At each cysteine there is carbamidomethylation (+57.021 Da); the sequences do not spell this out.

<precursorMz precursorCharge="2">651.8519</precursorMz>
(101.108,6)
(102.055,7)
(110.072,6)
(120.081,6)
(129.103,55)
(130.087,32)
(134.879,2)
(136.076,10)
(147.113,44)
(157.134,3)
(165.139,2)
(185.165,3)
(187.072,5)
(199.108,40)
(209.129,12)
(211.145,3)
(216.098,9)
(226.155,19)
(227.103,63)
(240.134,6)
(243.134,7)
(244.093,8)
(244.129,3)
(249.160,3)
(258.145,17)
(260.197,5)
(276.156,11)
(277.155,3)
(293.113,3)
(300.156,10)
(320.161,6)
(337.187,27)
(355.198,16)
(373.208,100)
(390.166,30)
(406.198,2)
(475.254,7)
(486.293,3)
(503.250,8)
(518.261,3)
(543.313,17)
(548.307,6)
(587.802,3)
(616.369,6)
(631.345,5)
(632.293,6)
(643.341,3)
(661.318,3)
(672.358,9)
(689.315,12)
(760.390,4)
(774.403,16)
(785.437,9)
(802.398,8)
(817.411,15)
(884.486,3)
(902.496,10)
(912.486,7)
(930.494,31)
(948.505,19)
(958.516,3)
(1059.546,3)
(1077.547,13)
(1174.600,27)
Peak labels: 147.113 y1 +K, 276.156 y2 +E, 373.208 y3 +P, 486.293 y4 +L, 543.313 y5 +G, 672.358 y6 +E, 785.437 y7 +L, 948.505 y8 +Y, 1077.547 y9 +E, 1174.600 y10 +P, 587.802 y10++, 226.155 b2 +KP, 355.198 b3 +E, 518.261 b4 +Y, 631.345 b5 +L, 760.390 b6 +E, 817.411 b7 +G, 930.494 b8 +L, 129.103 y1-H2O, 130.087 y1-NH3, 258.145 y2-H2O, 1059.546 y9-H2O, 209.129 b2-NH3, 337.187 b3-H2O, 912.486 b8-H2O, 101.108 a1, 902.496 a8, 643.341 parent-NH3++, 187.072 internal EG, 199.108 internal PE-CO, 211.145 internal LP, 227.103 internal PE, 243.134 internal LE, 249.160 internal YL-CO, 277.155 internal YL, 293.113 internal EY, 300.156 internal LEG, 390.166 internal PEY, 406.198 internal EYL, 503.250 internal PEYL, 632.293 internal PEYLE, 689.315 internal PEYLEG, 102.055 imm. E, 136.076 imm. Y
Possible peptides:
  KPEYLEGLPEK: very strong
Backbone bonds with an ion: 10 of 10; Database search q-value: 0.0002

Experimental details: Sample origin: Mus musculus. Experimental condition: treatment: germ-free. Enzyme: trypsin. Method used for fragmentation: HCD.